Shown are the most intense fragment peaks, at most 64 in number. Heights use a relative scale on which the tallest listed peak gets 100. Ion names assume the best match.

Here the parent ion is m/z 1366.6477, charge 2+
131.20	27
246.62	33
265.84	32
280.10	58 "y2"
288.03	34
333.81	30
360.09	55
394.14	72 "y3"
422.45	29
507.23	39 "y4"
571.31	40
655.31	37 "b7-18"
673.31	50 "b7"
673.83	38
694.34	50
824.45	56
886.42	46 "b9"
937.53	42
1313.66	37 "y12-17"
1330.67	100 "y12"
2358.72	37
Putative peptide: NVSTGDVNVEMNAAPGVDLTQLLNNM[Oxidation] (confidence 0.60)
Precursor neutral mass: 2731.281 Da

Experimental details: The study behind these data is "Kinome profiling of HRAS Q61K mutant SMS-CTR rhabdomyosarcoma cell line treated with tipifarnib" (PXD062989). Sample source (organism): Homo sapiens. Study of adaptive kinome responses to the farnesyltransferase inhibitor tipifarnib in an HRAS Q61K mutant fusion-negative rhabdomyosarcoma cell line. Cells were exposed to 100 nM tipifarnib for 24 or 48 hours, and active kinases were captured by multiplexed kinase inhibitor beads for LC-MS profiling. Sample conditions: strain: SMS-CTR; material: rhabdomyosarcoma cell line; genotype: HRAS Q61K mutant; extract: multiplexed kinase inhibitor bead enrichment. Enzymatic digestion was performed using trypsin. Setup: Q Exactive HF, HCD.